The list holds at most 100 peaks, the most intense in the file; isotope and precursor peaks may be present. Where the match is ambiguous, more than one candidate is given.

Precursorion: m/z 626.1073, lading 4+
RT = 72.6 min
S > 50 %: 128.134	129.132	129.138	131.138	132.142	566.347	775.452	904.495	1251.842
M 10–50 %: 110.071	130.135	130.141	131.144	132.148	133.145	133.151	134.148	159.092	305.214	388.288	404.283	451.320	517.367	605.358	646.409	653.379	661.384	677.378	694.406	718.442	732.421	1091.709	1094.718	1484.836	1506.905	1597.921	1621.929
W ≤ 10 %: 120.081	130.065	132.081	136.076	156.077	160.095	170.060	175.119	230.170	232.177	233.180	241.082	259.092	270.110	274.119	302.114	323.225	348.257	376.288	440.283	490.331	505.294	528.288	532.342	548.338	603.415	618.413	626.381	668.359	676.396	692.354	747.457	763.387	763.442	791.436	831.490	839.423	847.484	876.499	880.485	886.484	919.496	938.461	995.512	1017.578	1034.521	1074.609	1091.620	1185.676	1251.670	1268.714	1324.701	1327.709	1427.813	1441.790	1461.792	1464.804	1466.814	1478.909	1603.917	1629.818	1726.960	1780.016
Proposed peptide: (+304.21)-VLEEELGK(+304.21)DWQDK(+304.21)
Confidence: confident, 99%
Modified residues: a TMTpro tag on the N-terminus, a TMTpro tag on K8 and a TMTpro tag on K13 | Formula: C94[13C]21H184N20[15N]6O34 | Monoisotopic mass: 2500.3995 Da | Backbone bonds with an ion: 12 of 12 | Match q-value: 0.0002 | Protein: Atypical kinase COQ8B, mitochondrial (Coq8b, Q6AY19) | Protein positions: 190-202 | Measured neutral mass: 2500.400 Da
Peaks accounted for: 904.495 (b5) | 566.347 (y2) | 131.138 (reporter) | 132.142 (reporter) | 129.132 (reporter) | 129.138 (reporter) | 128.134 (reporter) | 775.452 (b4) | 646.409 (b3) | 130.135 (reporter) | 130.141 (reporter) | 1621.929 (b9) | 132.148 (reporter) | 131.144 (reporter) | 134.148 (reporter) | 133.145 (reporter) | 451.320 (y1) | 133.151 (reporter) | 159.092 (immonium W) | 1484.836 (y7) | 517.367 (b2) | 404.283 (b1) | 605.358 (int. GK(+304.21)D) | 694.406 (y3) | 305.214 (whole tag) | 1506.905 (b8) | 677.378 (y3-NH3) | 718.442 (int. LGK(+304.21)D) | 1597.921 (y8) | 490.331 (int. GK(+304.21)) | 259.092 (int. EE) | 880.485 (y4) | 1466.814 (y7-H2O) | 548.338 (y2-H2O) | 676.396 (y3-H2O) | 876.499 (a5) | 241.082 (int. EE-H2O) | 274.119 (int. DW-CO) | 1603.917 (b9-H2O) | 376.288 (a1) | 995.512 (y5) | 1427.813 (y6) | 1017.578 (b6) | 919.496 (y10-H2O^2) | 747.457 (a4) | 886.484 (b5-H2O) | 791.436 (int. GK(+304.21)DW) | 1074.609 (b7) | 1478.909 (a8) | 603.415 (int. LGK(+304.21)) | 1726.960 (y9) | 160.095 (immonium W iso1) | 618.413 (a3) | 302.114 (int. DW)

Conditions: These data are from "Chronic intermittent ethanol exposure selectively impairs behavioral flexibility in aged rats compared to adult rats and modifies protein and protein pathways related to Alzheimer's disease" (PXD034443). The sample analysed here came from Rattus norvegicus. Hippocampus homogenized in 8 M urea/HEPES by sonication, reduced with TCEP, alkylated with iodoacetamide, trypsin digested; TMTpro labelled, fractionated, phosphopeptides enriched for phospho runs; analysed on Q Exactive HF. Experimental condition: material: hippocampus; time: aged (70 weeks old at start); tmt mix: ethanol gavage and water gavage rats; fraction: 22. The proteins were cleaved with trypsin. Mass spectrometer: Q Exactive HF.